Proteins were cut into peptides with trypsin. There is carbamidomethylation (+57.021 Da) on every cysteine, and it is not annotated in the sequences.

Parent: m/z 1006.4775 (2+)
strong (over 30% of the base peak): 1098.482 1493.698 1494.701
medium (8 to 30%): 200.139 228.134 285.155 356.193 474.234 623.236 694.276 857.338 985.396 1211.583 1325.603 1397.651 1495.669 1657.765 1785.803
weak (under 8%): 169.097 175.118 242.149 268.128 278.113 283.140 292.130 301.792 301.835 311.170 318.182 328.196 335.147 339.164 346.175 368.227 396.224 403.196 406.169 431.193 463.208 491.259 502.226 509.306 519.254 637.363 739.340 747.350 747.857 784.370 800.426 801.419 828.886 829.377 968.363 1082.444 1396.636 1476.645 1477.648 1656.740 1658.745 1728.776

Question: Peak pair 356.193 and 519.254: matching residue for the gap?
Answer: The spacing of 163.061 matches tyrosine (Y), whose residue mass is 163.063.

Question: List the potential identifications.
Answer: NLGAYPANILQYACQCR (prob. 99%)

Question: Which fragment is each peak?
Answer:
175.118  y_1 +R
335.147  y_2 +C
463.208  y_3 +Q
623.236  y_4 +C
694.276  y_5 +A
857.338  y_6 +Y
985.396  y_7 +Q
1098.482  y_8 +L
1325.603  y_10 +NI
1396.636  y_11 +A
1493.698  y_12 +P
747.350  y_12++
1656.740  y_13 +Y
828.886  y_13++
228.134  b_2 +NL
285.155  b_3 +G
356.193  b_4 +A
519.254  b_5 +Y
968.363  y_7-NH3
268.128  b_3-NH3
339.164  b_4-NH3
502.226  b_5-NH3
784.370  b_8-NH3
200.139  a_2
328.196  a_4
491.259  a_5
169.097  int. PA
242.149  int. LQ
283.140  int. PAN
292.130  int. QY
396.224  int. PANI
403.196  int. AYPA
509.306  int. PANIL
637.363  int. PANILQ
1494.701  y_12 iso1

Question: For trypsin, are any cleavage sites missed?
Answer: No missed sites.

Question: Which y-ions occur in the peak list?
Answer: y1, y2, y3, y4, y5, y6, y7, y8, y10, y11, y12 and y13.

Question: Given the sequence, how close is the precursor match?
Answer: Calculated m/z 1006.4775 implies an error of 0.0 ppm.